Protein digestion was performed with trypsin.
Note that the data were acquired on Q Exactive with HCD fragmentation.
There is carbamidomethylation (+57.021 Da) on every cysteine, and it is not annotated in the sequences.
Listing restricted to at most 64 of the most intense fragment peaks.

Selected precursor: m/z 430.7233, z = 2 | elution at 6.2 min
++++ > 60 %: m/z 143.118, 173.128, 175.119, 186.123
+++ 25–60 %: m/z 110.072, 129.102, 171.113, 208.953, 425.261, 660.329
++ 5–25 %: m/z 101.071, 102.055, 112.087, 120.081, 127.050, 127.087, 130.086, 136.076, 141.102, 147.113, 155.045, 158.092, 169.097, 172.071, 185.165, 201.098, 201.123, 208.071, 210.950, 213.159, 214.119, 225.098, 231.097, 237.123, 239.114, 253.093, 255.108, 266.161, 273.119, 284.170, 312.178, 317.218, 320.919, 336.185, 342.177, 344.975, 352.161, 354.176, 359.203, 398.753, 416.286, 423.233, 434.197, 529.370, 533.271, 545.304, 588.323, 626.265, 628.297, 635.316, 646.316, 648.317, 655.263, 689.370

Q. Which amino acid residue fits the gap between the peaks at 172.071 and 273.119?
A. Gap: 101.048 | Match: threonine (T) | Residue mass: 101.048

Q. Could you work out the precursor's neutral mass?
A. Using (m/z − 1.00728) × 2, the mass is 859.432 Da.

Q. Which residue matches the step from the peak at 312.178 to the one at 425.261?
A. Subtraction gives 113.083, which matches the residue mass of leucine or isoleucine (L/I) (113.084).

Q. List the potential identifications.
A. GNTYLHR
P(correct): 99%
Close rivals: none found

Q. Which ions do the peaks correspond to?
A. 110.072 (H immonium); 112.087 (R-NH3 immonium); 136.076 (Y immonium); 155.045 (b(2)-NH3); 158.092 (y(1)-NH3); 172.071 (b(2)); 175.119 (y(1)); 255.108 (b(3)-H2O); 273.119 (b(3)); 312.178 (y(2)); 336.185 (y(5)-H2O++); 425.261 (y(3)); 588.323 (y(4)); 689.370 (y(5))